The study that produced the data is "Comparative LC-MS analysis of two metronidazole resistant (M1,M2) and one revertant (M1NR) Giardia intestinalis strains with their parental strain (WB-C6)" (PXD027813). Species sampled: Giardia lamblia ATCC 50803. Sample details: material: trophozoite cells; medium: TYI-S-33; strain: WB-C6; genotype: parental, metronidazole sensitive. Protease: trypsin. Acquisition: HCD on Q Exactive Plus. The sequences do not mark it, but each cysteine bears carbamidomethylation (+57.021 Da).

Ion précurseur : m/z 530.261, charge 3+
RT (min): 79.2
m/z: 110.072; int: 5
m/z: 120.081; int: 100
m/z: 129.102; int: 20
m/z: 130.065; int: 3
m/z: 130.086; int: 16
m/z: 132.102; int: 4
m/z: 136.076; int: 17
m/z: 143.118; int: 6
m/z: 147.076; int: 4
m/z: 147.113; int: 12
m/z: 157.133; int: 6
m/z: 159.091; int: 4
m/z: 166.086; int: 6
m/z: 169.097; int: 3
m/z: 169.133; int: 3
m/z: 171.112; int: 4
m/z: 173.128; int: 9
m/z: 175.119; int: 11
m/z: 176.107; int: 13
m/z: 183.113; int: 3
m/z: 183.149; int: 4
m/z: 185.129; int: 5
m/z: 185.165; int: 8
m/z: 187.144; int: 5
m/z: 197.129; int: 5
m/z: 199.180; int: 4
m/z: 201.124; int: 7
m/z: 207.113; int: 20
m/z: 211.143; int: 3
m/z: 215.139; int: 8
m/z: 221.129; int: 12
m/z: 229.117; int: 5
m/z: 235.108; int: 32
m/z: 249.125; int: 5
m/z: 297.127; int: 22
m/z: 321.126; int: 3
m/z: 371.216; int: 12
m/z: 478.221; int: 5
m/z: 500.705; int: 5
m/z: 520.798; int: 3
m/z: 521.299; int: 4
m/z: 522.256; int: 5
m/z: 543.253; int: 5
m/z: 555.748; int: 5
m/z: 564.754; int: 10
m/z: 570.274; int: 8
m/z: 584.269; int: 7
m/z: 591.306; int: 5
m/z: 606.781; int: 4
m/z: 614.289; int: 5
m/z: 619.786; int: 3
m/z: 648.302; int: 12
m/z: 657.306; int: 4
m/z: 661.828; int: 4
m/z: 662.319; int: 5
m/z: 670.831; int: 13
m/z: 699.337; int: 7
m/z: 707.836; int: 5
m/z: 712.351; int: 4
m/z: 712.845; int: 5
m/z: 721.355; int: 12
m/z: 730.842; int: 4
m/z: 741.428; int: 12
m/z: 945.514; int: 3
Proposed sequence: FTLVPIQSNEAGFK and a calcium ion in place of two protons (+37.947 Da), position not fixed by the fragments
Confidence in the match: tentative
Ions assigned:
m/z: 110.072; int: 5; id: n/a
m/z: 120.081; int: 100; id: immonium F
m/z: 129.102; int: 20; id: y(1)-H2O
m/z: 130.065; int: 3; id: n/a
m/z: 130.086; int: 16; id: y(1)-NH3
m/z: 132.102; int: 4; id: n/a
m/z: 136.076; int: 17; id: n/a
m/z: 143.118; int: 6; id: n/a
m/z: 147.076; int: 4; id: n/a
m/z: 147.113; int: 12; id: y(1)
m/z: 157.133; int: 6; id: n/a
m/z: 159.091; int: 4; id: n/a
m/z: 166.086; int: 6; id: n/a
m/z: 169.097; int: 3; id: n/a
m/z: 169.133; int: 3; id: n/a
m/z: 171.112; int: 4; id: n/a
m/z: 173.128; int: 9; id: n/a
m/z: 175.119; int: 11; id: n/a
m/z: 176.107; int: 13; id: y(3)++
m/z: 183.113; int: 3; id: n/a
m/z: 183.149; int: 4; id: n/a
m/z: 185.129; int: 5; id: n/a
m/z: 185.165; int: 8; id: n/a
m/z: 187.144; int: 5; id: n/a
m/z: 197.129; int: 5; id: n/a
m/z: 199.180; int: 4; id: n/a
m/z: 201.124; int: 7; id: n/a
m/z: 207.113; int: 20; id: n/a
m/z: 211.143; int: 3; id: n/a
m/z: 215.139; int: 8; id: n/a
m/z: 221.129; int: 12; id: a(2)
m/z: 229.117; int: 5; id: n/a
m/z: 235.108; int: 32; id: n/a
m/z: 249.125; int: 5; id: b(2)
m/z: 297.127; int: 22; id: n/a
m/z: 321.126; int: 3; id: n/a
m/z: 371.216; int: 12; id: n/a
m/z: 478.221; int: 5; id: n/a
m/z: 500.705; int: 5; id: n/a
m/z: 520.798; int: 3; id: n/a
m/z: 521.299; int: 4; id: n/a
m/z: 522.256; int: 5; id: n/a
m/z: 543.253; int: 5; id: n/a
m/z: 555.748; int: 5; id: y(10)-H2O++
m/z: 564.754; int: 10; id: y(10)++
m/z: 570.274; int: 8; id: n/a
m/z: 584.269; int: 7; id: n/a
m/z: 591.306; int: 5; id: n/a
m/z: 606.781; int: 4; id: n/a
m/z: 614.289; int: 5; id: y(11)++
m/z: 619.786; int: 3; id: n/a
m/z: 648.302; int: 12; id: n/a
m/z: 657.306; int: 4; id: n/a
m/z: 661.828; int: 4; id: y(12)-H2O++
m/z: 662.319; int: 5; id: y(12)-NH3++
m/z: 670.831; int: 13; id: y(12)++
m/z: 699.337; int: 7; id: n/a
m/z: 707.836; int: 5; id: n/a
m/z: 712.351; int: 4; id: y(13)-H2O++
m/z: 712.845; int: 5; id: y(13)-NH3++
m/z: 721.355; int: 12; id: y(13)++
m/z: 730.842; int: 4; id: n/a
m/z: 741.428; int: 12; id: n/a
m/z: 945.514; int: 3; id: n/a